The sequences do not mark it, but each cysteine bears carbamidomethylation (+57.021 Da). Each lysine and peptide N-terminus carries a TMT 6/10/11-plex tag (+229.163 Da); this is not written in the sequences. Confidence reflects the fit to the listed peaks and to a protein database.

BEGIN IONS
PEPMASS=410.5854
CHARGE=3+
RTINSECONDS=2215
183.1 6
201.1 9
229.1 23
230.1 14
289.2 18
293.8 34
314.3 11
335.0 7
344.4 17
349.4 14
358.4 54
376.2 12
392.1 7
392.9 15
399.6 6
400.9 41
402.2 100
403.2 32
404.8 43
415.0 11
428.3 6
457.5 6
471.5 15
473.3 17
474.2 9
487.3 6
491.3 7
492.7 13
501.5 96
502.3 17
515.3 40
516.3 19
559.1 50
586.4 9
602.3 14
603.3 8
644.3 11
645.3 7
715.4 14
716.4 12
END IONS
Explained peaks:
602.3: y(5)
715.4: y(6) +L
358.4: y(6)++
515.3: b(3) +DGL
349.4: y(6)-H2O++
487.3: a(3)
402.2: y(3) or b(2)
415.0: y(7)++ or b(6)++
404.8: parent-H2O+++
Best match: DGLLTVNLR
Match confidence: 90%
Not ruled out: none
Molecular formula: C51[13C]4H97N14[15N]O16
Calculated mass: 1228.7342 Da
Precursor error: +0.1 ppm
Matched intensity: 35%
Bonds covered: 2 of 8
Order not shown by the fragments: D1-L3, T5-R9

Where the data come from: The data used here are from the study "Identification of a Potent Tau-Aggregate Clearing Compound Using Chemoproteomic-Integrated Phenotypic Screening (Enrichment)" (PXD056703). The biological source of the sample is Homo sapiens. The sample: strain: SH-SY5Y; material: cell lysate; extract: streptavidin enrichment of probe-labelled proteins. The peptides result from digestion with trypsin. Recorded with CID fragmentation (instrument: Orbitrap Fusion Lumos). Low-resolution MS/MS; allow 0.5 m/z on fragment masses.